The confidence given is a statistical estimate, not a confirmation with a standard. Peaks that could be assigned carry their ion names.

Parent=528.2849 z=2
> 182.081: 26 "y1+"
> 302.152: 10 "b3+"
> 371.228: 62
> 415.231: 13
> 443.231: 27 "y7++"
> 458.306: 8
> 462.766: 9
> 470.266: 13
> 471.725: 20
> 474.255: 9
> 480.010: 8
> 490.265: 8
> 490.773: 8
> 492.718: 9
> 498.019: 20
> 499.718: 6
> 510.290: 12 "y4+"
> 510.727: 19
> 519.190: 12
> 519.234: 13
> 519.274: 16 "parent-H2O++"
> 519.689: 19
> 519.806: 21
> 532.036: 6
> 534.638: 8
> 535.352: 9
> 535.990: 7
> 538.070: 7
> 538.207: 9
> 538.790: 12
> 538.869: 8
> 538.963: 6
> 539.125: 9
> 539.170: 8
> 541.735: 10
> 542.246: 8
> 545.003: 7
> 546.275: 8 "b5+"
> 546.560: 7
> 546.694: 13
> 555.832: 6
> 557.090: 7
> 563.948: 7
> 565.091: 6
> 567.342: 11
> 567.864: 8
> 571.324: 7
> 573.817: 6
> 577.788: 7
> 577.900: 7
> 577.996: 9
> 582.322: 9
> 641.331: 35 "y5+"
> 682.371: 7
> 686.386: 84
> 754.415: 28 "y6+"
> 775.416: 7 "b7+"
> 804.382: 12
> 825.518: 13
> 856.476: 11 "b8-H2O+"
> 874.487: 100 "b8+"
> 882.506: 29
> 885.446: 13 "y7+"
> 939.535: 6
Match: GLMIMKTVY (secure)
Molecular formula: C48H82N10O12S2; Monoisotopic mass: 1054.5555 Da; Mass error: -0.2 ppm; Intensity explained: 31%; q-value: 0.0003; Protein's organism: Homo sapiens; Precursor neutral mass: 1054.555 Da; Order taken from the database: G1-L2, K6-T7

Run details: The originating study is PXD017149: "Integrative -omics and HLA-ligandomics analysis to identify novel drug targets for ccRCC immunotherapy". This sample is of Homo sapiens origin. Sample conditions: material: tumor tissue; clinical group: clear cell renal cell carcinoma; extract: HLA class I peptides (W6/32 immunoprecipitation). No digest: the peptides were measured without adding a protease. For these measurements the instrument was LTQ Orbitrap and fragmentation was done by CID.